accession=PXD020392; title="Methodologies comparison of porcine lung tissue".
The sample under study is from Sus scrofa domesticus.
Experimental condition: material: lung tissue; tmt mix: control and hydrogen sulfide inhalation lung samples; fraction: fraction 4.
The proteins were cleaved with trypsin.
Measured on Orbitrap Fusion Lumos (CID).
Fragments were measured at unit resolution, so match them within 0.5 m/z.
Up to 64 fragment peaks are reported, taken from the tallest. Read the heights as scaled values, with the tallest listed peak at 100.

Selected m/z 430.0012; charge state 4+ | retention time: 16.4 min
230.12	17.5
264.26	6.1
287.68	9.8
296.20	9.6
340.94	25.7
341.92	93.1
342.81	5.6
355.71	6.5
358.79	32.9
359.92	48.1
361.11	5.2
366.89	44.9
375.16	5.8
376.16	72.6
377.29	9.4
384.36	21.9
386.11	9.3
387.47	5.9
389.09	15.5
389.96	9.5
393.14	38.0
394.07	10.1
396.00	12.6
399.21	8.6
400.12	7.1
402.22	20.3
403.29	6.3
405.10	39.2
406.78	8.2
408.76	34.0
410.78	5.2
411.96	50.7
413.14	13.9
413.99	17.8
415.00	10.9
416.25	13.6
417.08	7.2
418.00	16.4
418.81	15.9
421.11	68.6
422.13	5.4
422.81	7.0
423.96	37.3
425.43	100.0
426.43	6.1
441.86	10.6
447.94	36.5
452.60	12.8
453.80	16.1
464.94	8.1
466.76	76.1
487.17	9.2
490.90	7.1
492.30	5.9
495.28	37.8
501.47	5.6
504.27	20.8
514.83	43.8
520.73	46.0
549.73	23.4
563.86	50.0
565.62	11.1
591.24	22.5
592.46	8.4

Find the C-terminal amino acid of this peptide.
Lysine, symbol K.

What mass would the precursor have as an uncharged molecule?
1715.976 Da; that is (m/z − 1.00728) times 4.

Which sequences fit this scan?
(tmt)-K(tmt)ESEGHSQK(tmt) [firm, 99%]

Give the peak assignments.
376.16  y1
504.27  y2
591.24  y3
393.14  y5^2
501.47  y7^2
565.62  y8^2
358.79  b2^2
402.22  b3^2
466.76  b4^2
495.28  b5^2
563.86  b6^2
425.43  parent-H2O^4
377.29  y1+i